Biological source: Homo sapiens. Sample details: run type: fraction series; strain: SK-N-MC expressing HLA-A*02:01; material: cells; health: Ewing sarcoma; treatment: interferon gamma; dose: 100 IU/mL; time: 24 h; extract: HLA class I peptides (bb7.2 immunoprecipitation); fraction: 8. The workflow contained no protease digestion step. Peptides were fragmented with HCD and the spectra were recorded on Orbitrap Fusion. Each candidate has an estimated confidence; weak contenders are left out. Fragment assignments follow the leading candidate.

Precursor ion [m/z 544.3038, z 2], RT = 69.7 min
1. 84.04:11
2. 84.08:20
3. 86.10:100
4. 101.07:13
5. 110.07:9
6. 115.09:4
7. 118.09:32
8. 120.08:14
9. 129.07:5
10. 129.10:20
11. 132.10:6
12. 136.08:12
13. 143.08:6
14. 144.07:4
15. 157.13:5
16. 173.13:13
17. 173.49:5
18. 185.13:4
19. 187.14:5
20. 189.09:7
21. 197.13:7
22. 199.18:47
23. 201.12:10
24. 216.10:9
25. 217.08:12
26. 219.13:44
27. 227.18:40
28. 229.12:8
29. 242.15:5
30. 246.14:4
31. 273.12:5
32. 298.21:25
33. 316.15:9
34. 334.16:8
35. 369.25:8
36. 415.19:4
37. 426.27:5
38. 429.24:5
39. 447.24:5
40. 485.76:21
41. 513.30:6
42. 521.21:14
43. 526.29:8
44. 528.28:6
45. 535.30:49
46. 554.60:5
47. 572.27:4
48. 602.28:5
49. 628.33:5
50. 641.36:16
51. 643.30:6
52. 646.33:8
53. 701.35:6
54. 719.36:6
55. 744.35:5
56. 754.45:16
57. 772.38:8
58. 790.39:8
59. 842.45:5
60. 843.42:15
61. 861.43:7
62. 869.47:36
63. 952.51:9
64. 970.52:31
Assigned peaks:
y1	118.09
y2	219.13
y3	334.16
y4	447.24
y7	719.36
y8	790.39
y9	861.43
b2	227.18
b3	298.21
b4	369.25
b5	426.27
b6	513.30
b7	641.36
b8	754.45
b9	869.47
b10	970.52
y2-H2O	201.12
y3-H2O	316.15
y4-H2O	429.24
y7-H2O	701.35
y8-H2O	772.38
y9-H2O	843.42
b10-H2O	952.51
a2	199.18
parent-H2O(2+)	535.30
int(AA-CO)	115.09
int(AG)	129.07
int(AA)	143.08
int(LA-CO)	157.13
int(LA)	185.13
int(DT-CO)	189.09
int(SQ)	216.10
int(DT)	217.08
int(LD)	229.12
int(QL)	242.15
int(GSQ)	273.12
imm. Q-NH3	84.04
imm. L/I	86.10
imm. Q	101.07
Ranking: {"LLAAGSQLDTV": "99%"}
Modified residues: none; Molecular formula: C47H82N12O17; Intensity explained: 75%; Cleavages seen: 9 of 10